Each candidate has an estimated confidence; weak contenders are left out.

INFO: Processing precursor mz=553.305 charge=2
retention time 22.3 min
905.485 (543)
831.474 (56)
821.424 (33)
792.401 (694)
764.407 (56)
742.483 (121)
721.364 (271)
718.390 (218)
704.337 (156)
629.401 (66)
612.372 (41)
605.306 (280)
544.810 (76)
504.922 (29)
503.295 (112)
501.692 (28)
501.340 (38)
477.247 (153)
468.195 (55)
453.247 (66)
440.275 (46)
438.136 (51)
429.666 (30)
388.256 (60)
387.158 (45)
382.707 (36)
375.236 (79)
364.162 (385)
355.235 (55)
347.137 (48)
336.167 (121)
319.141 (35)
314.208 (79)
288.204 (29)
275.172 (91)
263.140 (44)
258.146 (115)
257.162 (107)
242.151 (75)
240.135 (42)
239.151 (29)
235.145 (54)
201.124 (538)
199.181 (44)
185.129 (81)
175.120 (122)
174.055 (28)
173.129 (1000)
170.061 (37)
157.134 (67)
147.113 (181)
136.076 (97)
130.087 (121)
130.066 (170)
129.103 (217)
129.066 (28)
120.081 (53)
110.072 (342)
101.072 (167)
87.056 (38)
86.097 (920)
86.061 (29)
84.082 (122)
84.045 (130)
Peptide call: SLLAW(diox)QSLR [very likely, 90%]
Modified residues: dioxidation on W5
Monoisotopic mass: 1104.5928 Da
Explained intensity: 55%
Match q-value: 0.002
Source protein: Plectin (PLEC, Q15149)
Species: Homo sapiens
Order not fixed by the main ion series: S1-L2
Interpreted peaks: 175.120 [y1] | 288.204 [y2] | 375.236 [y3] | 503.295 [y4] | 721.364 [y5] | 792.401 [y6] | 905.485 [y7] | 453.247 [y7^2] | 201.124 [b2] | 314.208 [b3] | 704.337 [y5-NH3] | 173.129 [a2] | 157.134 [internal LA-CO] | 185.129 [internal LA] | 319.141 [internal W(diox)Q-CO] | 347.137 [internal W(diox)Q] | 84.045 [imm Q-NH3] | 86.097 [imm L/I] | 101.072 [imm Q]

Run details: Source species: Homo sapiens. Recorded for this sample: material: skin; fraction: upper gel band. Digestion was done with trypsin. The instrument in this experiment was Orbitrap Eclipse; ions were fragmented by HCD.